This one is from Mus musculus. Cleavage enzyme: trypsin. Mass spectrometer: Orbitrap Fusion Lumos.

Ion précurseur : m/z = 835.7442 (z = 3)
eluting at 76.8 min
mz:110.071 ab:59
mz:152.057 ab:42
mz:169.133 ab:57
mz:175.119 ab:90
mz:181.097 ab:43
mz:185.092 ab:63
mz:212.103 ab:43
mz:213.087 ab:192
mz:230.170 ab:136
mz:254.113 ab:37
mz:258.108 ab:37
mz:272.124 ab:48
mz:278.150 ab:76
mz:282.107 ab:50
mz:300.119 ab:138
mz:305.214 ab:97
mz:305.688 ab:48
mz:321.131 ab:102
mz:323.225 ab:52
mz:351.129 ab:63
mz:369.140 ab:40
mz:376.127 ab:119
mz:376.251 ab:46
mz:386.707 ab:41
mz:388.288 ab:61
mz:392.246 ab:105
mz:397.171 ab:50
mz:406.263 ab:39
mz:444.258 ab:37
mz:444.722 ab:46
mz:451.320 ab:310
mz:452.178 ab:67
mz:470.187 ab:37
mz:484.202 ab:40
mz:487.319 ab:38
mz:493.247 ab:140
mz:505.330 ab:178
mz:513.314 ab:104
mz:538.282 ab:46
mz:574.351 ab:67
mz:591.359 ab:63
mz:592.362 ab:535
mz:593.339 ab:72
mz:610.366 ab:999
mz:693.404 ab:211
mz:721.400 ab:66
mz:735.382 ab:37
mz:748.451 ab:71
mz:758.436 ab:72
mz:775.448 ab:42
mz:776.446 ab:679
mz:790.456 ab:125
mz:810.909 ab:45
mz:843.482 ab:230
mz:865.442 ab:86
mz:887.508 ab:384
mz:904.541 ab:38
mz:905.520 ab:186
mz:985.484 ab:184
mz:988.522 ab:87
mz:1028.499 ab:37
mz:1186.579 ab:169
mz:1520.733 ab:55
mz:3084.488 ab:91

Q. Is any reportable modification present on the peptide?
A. Yes (a TMTpro tag on the N-terminus and phosphorylation on T16).

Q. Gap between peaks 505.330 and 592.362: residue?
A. Gap of 87.032 observed, consistent with residue mass 87.032 for serine (S).

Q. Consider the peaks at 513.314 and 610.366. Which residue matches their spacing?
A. The difference is 97.052, which corresponds to proline (P), residue mass 97.053.

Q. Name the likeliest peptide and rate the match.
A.
- [+304.2071]-SLSPSPDSSTAADPPT[+79.9663]PPQLR: 0.99

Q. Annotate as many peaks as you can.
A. 175.119 = y1, 185.092 = internal SP, 213.087 = internal PD, 254.113 = internal SPS-H2O, 258.108 = internal AAD, 272.124 = internal SPS, 282.107 = internal SPD-H2O, 300.119 = internal SPD, 305.214 = intact tag, 305.688 = y5²⁺, 376.127 = internal PPT[+79.9663], 392.246 = b1, 397.171 = internal PSPD, 444.258 = y8-H3PO4²⁺, 444.722 = y7²⁺, 484.202 = internal PSPDS, 487.319 = b2-H2O, 493.247 = y8²⁺, 505.330 = b2, 513.314 = y4, 574.351 = b3-H2O, 592.362 = b3, 593.339 = y5-NH3, 610.366 = y5, 693.404 = y6-H3PO4, 748.451 = a5, 758.436 = b5-H2O, 776.446 = b5, 790.456 = y7-H3PO4, 887.508 = y8-H3PO4, 985.484 = y8, 988.522 = b7, 1520.733 = b13